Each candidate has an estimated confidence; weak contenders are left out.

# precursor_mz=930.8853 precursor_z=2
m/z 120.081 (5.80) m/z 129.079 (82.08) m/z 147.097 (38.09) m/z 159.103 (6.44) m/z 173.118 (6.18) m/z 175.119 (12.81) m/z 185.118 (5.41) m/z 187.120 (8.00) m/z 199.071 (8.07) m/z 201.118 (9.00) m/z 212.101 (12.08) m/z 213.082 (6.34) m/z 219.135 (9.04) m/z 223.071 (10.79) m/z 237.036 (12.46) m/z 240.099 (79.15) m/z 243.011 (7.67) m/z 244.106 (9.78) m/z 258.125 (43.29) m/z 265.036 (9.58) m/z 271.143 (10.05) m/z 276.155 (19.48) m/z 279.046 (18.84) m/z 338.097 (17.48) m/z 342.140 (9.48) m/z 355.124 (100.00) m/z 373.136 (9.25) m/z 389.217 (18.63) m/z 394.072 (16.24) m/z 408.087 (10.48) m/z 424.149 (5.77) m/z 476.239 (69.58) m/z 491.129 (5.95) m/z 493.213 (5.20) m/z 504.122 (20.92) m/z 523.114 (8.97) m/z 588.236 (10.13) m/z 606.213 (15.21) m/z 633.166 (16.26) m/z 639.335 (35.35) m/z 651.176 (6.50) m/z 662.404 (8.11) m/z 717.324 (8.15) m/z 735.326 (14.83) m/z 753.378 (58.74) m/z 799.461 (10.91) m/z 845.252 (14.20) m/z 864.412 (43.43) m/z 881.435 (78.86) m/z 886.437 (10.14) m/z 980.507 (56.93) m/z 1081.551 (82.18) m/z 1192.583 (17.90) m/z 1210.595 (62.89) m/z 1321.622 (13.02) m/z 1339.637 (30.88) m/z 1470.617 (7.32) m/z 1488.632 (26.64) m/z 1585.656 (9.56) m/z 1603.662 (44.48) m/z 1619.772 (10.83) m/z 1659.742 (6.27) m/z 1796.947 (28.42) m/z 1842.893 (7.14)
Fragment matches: b2-H2O+ at 240.099, y2+ at 276.155, C(+45.99)E internal at 279.046, b3-H2O+ at 355.124, b3+ at 373.136, DC(+45.99)E internal at 394.072, C(+45.99)EE internal at 408.087, b4-H2O+ at 504.122, DC(+45.99)EE internal at 523.114, b5-H2O+ at 633.166, y5+ at 639.335, b5+ at 651.176, y6+ at 753.378, y7-NH3+ at 864.412, y7+ at 881.435, y8+ at 980.507, y9+ at 1081.551, y10-H2O+ at 1192.583, y10+ at 1210.595, y11-H2O+ at 1321.622, y11+ at 1339.637, y12-H2O+ at 1470.617, y12+ at 1488.632, y13-H2O+ at 1585.656, y13+ at 1603.662
Peptide: EQDC(+45.99)EETVQNYSLEK (0.99)
PTMs: methylthio (MMTS) blocking on C4
Calculated monoisotopic mass: 1859.7553 Da
Mass error: +0.4 ppm
Precursor neutral mass: 1859.756 Da
Stretches of unproven order: E1-Q2, Y11-L13, E14-K15

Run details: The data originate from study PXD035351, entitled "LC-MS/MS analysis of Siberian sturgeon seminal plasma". The sample was obtained from Acipenser baerii. The sample: material: seminal plasma; treatment: LH-RH injection. Enzymatic digestion was performed using trypsin. Instrument | Orbitrap Exploris 480.